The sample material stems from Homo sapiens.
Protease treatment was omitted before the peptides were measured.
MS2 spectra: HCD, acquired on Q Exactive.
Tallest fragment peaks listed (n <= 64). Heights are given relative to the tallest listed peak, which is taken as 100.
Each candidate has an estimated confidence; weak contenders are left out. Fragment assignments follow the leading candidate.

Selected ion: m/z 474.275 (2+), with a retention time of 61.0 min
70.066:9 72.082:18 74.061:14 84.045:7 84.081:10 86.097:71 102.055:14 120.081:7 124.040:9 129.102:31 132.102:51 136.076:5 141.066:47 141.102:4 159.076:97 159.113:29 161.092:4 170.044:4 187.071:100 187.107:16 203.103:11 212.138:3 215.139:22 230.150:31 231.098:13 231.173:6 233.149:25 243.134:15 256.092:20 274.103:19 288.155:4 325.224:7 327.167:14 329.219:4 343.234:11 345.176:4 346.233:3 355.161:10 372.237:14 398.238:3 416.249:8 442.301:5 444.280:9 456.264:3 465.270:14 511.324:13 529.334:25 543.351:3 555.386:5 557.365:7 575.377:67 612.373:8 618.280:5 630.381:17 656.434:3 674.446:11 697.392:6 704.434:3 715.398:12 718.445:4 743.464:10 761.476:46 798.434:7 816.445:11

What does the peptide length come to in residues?
9 residues long.

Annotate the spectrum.
132.102 y1 +L | 233.149 y2 +T | 346.233 y3 +L | 575.377 y5 +TK | 674.446 y6 +V | 761.476 y7 +S | 187.071 b2 +GE | 274.103 b3 +S | 715.398 b7 | 816.445 b8 +T | 215.139 y2-H2O | 557.365 y5-H2O | 656.434 y6-H2O | 743.464 y7-H2O | 372.237 y7-H2O^2 | 256.092 b3-H2O | 355.161 b4-H2O | 697.392 b7-H2O | 798.434 b8-H2O | 159.076 a2 | 465.270 parent-H2O^2 | 159.113 SV-CO internal | 187.107 SV internal | 212.138 TK-H2O internal | 230.150 TK internal | 288.155 SVT internal | 325.224 TKL-H2O internal | 329.219 VTK internal | 343.234 TKL internal | 416.249 SVTK internal | 442.301 VTKL internal | 444.280 TKLT internal | 72.082 imm(V) | 74.061 imm(T) | 84.045 imm(E-H2O) | 84.081 imm(K-NH3) | 86.097 imm(L/I) | 102.055 imm(E)

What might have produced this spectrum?
1) GESVTKLTL 99%

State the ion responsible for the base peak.
m/z 187.071 corresponds to b2, i.e. the first 2 residues (GE), charge 1+.

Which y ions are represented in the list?
y1, y2, y3, y5, y6 and y7.